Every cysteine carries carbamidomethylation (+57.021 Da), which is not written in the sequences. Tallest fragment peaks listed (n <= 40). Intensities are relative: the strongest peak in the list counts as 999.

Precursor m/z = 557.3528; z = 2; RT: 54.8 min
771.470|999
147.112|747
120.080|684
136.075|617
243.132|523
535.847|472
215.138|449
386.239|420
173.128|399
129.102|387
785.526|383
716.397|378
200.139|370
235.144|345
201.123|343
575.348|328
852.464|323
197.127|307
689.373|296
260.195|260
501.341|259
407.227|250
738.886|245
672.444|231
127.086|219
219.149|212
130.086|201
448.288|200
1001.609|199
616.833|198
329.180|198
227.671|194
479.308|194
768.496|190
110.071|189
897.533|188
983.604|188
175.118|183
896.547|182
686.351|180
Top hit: LSQLK(carb)QLLK
Estimated confidence: probable, 90%
Modified residues: carbamylation on K5; Theoretical neutral mass: 1112.6917 Da; Explained intensity: 30%; Cleavages seen: 6 of 8; From protein: Coiled-coil domain-containing protein 124 (CCDC124, Q96CT7); Residues: 193-201; Species: Homo sapiens; Neutral mass: 1112.691 Da
Explained peaks: 129.102: y1-H2O | 130.086: y1-NH3 | 147.112: y1 | 173.128: a2 | 201.123: b2 | 260.195: y2 | 329.180: b3 | 501.341: y4 | 672.444: y5 | 768.496: y6-NH3 | 785.526: y6 | 896.547: y7-NH3 | 983.604: y8-NH3

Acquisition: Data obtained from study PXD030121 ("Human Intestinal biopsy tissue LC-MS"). Taxon: Homo sapiens. Experimental condition: material: colon biopsy tissue; clinical group: severe ulcerative colitis; treatment: none (no infliximab history). Proteolysis was carried out with trypsin. Mass spectrometer Orbitrap Exploris 480, fragmentation HCD.